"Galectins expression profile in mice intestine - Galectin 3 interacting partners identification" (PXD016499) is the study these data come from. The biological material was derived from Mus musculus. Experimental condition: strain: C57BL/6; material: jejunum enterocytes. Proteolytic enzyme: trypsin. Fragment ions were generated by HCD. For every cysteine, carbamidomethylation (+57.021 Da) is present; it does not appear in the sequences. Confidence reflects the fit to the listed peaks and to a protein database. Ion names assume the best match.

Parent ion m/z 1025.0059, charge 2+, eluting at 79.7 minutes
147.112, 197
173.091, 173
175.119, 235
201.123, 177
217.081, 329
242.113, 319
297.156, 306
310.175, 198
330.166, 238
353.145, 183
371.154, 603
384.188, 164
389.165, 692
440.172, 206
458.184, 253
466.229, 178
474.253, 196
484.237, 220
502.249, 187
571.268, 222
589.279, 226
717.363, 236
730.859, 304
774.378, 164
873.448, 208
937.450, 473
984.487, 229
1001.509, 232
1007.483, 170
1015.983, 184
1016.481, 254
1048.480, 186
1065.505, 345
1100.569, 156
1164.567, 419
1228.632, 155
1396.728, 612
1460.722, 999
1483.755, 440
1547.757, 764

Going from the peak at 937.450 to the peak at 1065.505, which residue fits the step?
Here the gap is 128.055, a match for glutamine (Q) with its residue mass of 128.059.

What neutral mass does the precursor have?
In daltons, 2047.997, from (m/z − 1.00728) × 2.

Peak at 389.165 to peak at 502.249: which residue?
Subtraction gives 113.084, which matches the residue mass of leucine or isoleucine (L/I) (113.084).

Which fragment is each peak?
y1 +K 147.112
y2 +Y 310.175
y5 +FM[+15.9949]L 717.363
y7 +GY 937.450
y8 +Q 1065.505
y9 +V 1164.567
y12 +PAQ 1460.722
y12 2+ 730.859
y13 +S 1547.757
y13 2+ 774.378
b2 +AT 173.091
b4 +SE 389.165
b5 +I 502.249
b6 +S 589.279
b10 984.487
y7-CH4SO 873.448
y8-CH4SO 1001.509
y8-NH3 1048.480
y9-CH4SO 1100.569
y10-CH4SO 1228.632
y12-CH4SO 1396.728
y13-CH4SO 1483.755
b3-H2O 242.113
b4-H2O 371.154
b5-H2O 484.237
b6-H2O 571.268
a5 474.253
precursor-H2O 2+ 1015.983
precursor-NH3 2+ 1016.481
internal-IS 201.123
internal-SE 217.081
internal-PAQ 297.156
internal-SEI 330.166
internal-SPAQ 384.188

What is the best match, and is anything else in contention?
ATSEISPAQVQGYFM[+15.9949]LYK
Reliability: very high